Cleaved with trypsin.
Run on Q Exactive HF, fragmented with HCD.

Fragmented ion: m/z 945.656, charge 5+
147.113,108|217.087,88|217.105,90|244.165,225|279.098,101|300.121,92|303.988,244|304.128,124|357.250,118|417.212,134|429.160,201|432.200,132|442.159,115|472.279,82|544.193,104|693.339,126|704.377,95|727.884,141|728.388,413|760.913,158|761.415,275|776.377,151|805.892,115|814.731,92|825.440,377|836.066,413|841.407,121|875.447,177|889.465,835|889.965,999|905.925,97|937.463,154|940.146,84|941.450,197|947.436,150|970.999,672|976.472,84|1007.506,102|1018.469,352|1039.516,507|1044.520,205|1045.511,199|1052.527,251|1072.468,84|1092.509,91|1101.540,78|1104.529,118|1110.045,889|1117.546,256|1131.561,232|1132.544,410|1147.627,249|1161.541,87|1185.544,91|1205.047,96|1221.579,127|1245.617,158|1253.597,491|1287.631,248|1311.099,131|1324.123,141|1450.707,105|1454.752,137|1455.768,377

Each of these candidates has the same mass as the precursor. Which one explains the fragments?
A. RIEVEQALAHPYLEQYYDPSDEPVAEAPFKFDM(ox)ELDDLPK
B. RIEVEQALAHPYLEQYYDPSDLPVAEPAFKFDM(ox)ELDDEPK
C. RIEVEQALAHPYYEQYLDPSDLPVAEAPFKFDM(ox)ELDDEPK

A

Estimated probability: 98%
Ions assigned: 147.113 y1+, 244.165 y2+, 279.098 internal YD, 300.121 internal DPS, 357.250 y3+, 429.160 internal PSDE, 442.159 internal YYD, 472.279 y4+, 693.339 y18+++, 704.377 b12++, 760.913 b13++, 761.415 b13++ isotope, 805.892 y13++, 825.440 b14++, 836.066 y22+++, 841.407 y14++, 889.465 b15++, 889.965 b15++ isotope, 905.925 y15++, 941.450 y16++, 970.999 b16++, 976.472 y8+, 1007.506 y18-CH4SO++, 1039.516 y18++, 1052.527 b17++, 1101.540 b18-NH3++, 1110.045 b18++, 1147.627 b10+, 1161.541 y20++, 1205.047 y21++, 1253.597 y22++, 1311.099 y23++, 1324.123 b22++